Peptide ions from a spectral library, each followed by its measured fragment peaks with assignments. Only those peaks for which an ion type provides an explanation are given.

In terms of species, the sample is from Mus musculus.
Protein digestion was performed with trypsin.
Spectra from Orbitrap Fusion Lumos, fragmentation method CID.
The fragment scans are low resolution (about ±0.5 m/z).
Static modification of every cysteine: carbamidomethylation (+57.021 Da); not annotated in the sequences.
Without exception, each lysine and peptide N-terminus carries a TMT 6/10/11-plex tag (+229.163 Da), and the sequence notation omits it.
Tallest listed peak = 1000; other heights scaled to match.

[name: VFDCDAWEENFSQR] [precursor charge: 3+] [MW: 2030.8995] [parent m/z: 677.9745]
# m/z (Th)	Abund	assignment
303.3	71	y(2)
376.3	158	b(4)++
390.3	376	y(3)
455.3	85	y(7)++
469.3	161	b(6)++
537.2	207	y(4)
548.3	459	y(8)++
562.3	528	b(7)++
591.3	88	b(3)
626.7	253	b(8)++
651.1	369	y(5)
691.2	95	b(9)++
748.4	76	b(10)++
763.3	123	y(6)-NH3
780.4	380	y(6)
821.8	1000	b(11)++
865.3	131	b(12)++
866.2	199	b(5)
892.3	150	y(7)-NH3
909.4	358	y(7)
937.5	938	b(6)
1123.5	219	b(7)
END
Certainty: 99%

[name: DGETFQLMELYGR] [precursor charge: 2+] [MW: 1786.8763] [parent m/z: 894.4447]
# m/z (Th)	Abund	assignment
345.2	271	b(1)
378.0	81	y(3)-NH3
395.2	71	y(3)
402.3	63	b(2)
503.3	219	a(3)
508.2	440	y(4)
531.2	384	b(3)
604.2	51	a(4)
614.2	102	b(4)-H2O
632.3	201	b(4)
637.3	137	y(5)
751.3	98	a(5) or y(6)-NH3
768.3	199	y(6)
769.2	89	y(6) isotope
779.3	204	b(5)
879.5	245	a(6)
881.6	335	y(7)
885.5	1000	prec-H2O++
907.3	554	b(6)
1009.4	188	y(8)
1020.5	587	b(7)
1151.5	290	b(8)
1152.5	57	b(8) isotope
1156.7	304	y(9)
1257.6	633	y(10)
1258.7	91	y(10) isotope
1280.7	721	b(9)
1386.7	118	y(11)
1393.8	324	b(10)
1443.7	667	y(12)
1444.7	93	y(12) isotope
1613.9	116	b(12)
END
Certainty: 99%

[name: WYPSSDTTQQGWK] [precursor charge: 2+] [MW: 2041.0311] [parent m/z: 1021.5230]
# m/z (Th)	Abund	assignment
376.3	204	y(1)
388.3	181	a(1)
416.3	576	b(1)
551.3	236	a(2)
579.4	767	b(2)
580.4	320	b(2) isotope
619.4	315	y(3)
620.4	151	y(3) isotope
747.4	234	y(4)
748.4	94	y(4) isotope
763.3	61	b(4)
814.3	259	y(12)++
858.4	95	y(5)-NH3
875.5	126	y(5)
965.4	483	b(6)
976.6	106	y(6)
977.6	58	y(6) isotope
1066.4	52	b(7)
1077.6	428	y(7)
1192.5	76	y(8)
1423.7	96	b(10)
1445.8	57	y(11)-H2O
1446.7	109	y(11)-NH3
1447.8	95	y(11)-NH3 isotope
1463.8	1000	y(11)
1609.9	76	y(12)-NH3
1626.9	167	y(12)
END
Certainty: 99%

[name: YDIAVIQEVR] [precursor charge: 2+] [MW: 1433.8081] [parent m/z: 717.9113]
# m/z (Th)	Abund	assignment
274.2	398	y(2)
508.3	985	b(2)
621.1	298	b(3)
644.2	314	y(5)
692.5	534	b(4)
709.0	1000	prec-H2O++
791.3	797	b(5)
814.4	384	y(7)
904.4	401	b(6)
927.7	873	y(8)
1032.4	149	b(7)
1042.4	245	y(9)
1161.6	625	b(8)
END
Certainty: 99%

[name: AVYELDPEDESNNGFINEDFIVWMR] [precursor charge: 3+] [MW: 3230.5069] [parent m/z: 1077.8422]
# m/z (Th)	Abund	assignment
492.2	966	y(3)
493.2	331	y(3) isotope
591.2	690	y(4)
704.1	340	y(5)
805.3	498	b(5)
821.0	187	y(13)++
853.4	209	b(13)++
882.1	384	b(14)++
920.4	860	b(6)
921.3	1000	y(15)++
955.8	188	b(15)++
986.0	217	y(16)++
1133.9	297	b(18)++
1146.6	232	b(8)
1209.5	518	y(9)
1210.4	430	y(9) isotope
1264.7	218	b(20)++
1321.1	528	b(21)++
1322.6	773	y(10)
1370.6	303	b(22)++
1465.9	228	y(24)++
1529.2	275	b(24)++
END
Certainty: 99%